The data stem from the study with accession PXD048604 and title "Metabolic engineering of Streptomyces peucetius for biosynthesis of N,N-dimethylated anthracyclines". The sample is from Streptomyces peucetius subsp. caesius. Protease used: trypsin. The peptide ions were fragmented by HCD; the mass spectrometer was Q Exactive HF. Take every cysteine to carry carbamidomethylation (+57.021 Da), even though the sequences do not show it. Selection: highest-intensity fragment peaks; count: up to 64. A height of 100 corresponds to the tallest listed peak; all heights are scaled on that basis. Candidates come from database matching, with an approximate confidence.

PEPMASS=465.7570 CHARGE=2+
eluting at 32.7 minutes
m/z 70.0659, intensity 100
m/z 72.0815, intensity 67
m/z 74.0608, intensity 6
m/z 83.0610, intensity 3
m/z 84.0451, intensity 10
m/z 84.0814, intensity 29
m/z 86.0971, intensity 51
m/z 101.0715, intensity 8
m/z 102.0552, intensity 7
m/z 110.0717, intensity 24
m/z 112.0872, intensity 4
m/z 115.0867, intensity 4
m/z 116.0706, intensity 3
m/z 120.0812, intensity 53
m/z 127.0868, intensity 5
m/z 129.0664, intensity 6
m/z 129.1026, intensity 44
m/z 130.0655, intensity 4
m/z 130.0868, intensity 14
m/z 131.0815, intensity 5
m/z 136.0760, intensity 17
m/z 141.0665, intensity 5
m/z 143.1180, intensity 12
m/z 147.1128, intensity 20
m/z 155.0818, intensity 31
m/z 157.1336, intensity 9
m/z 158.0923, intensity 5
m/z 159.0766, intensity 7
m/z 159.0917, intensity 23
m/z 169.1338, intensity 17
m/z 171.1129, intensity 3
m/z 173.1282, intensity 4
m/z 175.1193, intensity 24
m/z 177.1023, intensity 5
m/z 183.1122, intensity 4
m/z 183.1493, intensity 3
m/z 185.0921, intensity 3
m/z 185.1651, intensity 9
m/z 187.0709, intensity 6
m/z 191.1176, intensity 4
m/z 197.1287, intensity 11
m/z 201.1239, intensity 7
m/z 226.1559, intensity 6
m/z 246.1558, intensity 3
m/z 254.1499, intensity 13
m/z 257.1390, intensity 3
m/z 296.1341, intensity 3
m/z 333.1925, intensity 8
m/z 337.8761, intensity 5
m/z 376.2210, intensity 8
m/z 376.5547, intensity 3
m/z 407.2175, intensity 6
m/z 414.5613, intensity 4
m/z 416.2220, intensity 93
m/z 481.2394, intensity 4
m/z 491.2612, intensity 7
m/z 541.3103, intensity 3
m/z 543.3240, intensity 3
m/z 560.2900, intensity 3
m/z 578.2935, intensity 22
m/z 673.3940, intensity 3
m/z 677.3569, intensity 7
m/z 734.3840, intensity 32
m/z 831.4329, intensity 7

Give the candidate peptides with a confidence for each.
VPGVSGTWK
Estimated probability: 99%

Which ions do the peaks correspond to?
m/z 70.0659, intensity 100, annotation immonium P
m/z 72.0815, intensity 67, annotation immonium V
m/z 74.0608, intensity 6, annotation immonium T
m/z 83.0610, intensity 3, annotation n/a
m/z 84.0451, intensity 10, annotation n/a
m/z 84.0814, intensity 29, annotation immonium K-NH3
m/z 86.0971, intensity 51, annotation n/a
m/z 101.0715, intensity 8, annotation n/a
m/z 102.0552, intensity 7, annotation n/a
m/z 110.0717, intensity 24, annotation n/a
m/z 112.0872, intensity 4, annotation n/a
m/z 115.0867, intensity 4, annotation n/a
m/z 116.0706, intensity 3, annotation n/a
m/z 120.0812, intensity 53, annotation n/a
m/z 127.0868, intensity 5, annotation int(PG-CO)
m/z 129.0664, intensity 6, annotation n/a
m/z 129.1026, intensity 44, annotation y1-H2O
m/z 130.0655, intensity 4, annotation n/a
m/z 130.0868, intensity 14, annotation y1-NH3
m/z 131.0815, intensity 5, annotation int(GT-CO)
m/z 136.0760, intensity 17, annotation n/a
m/z 141.0665, intensity 5, annotation int(GT-H2O)
m/z 143.1180, intensity 12, annotation n/a
m/z 147.1128, intensity 20, annotation y1
m/z 155.0818, intensity 31, annotation int(PG)
m/z 157.1336, intensity 9, annotation n/a
m/z 158.0923, intensity 5, annotation n/a
m/z 159.0766, intensity 7, annotation int(GT)
m/z 159.0917, intensity 23, annotation immonium W
m/z 169.1338, intensity 17, annotation a2
m/z 171.1129, intensity 3, annotation n/a
m/z 173.1282, intensity 4, annotation n/a
m/z 175.1193, intensity 24, annotation n/a
m/z 177.1023, intensity 5, annotation n/a
m/z 183.1122, intensity 4, annotation n/a
m/z 183.1493, intensity 3, annotation n/a
m/z 185.0921, intensity 3, annotation n/a
m/z 185.1651, intensity 9, annotation n/a
m/z 187.0709, intensity 6, annotation n/a
m/z 191.1176, intensity 4, annotation n/a
m/z 197.1287, intensity 11, annotation b2
m/z 201.1239, intensity 7, annotation n/a
m/z 226.1559, intensity 6, annotation a3
m/z 246.1558, intensity 3, annotation n/a
m/z 254.1499, intensity 13, annotation b3
m/z 257.1390, intensity 3, annotation n/a
m/z 296.1341, intensity 3, annotation n/a
m/z 333.1925, intensity 8, annotation y2
m/z 337.8761, intensity 5, annotation n/a
m/z 376.2210, intensity 8, annotation n/a
m/z 376.5547, intensity 3, annotation n/a
m/z 407.2175, intensity 6, annotation y8-H2O^2
m/z 414.5613, intensity 4, annotation n/a
m/z 416.2220, intensity 93, annotation y8^2
m/z 481.2394, intensity 4, annotation n/a
m/z 491.2612, intensity 7, annotation y4
m/z 541.3103, intensity 3, annotation n/a
m/z 543.3240, intensity 3, annotation n/a
m/z 560.2900, intensity 3, annotation n/a
m/z 578.2935, intensity 22, annotation y5
m/z 673.3940, intensity 3, annotation n/a
m/z 677.3569, intensity 7, annotation y6
m/z 734.3840, intensity 32, annotation y7
m/z 831.4329, intensity 7, annotation y8

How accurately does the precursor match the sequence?
The mass error is +2.6 ppm, as the calculated m/z is 465.7558.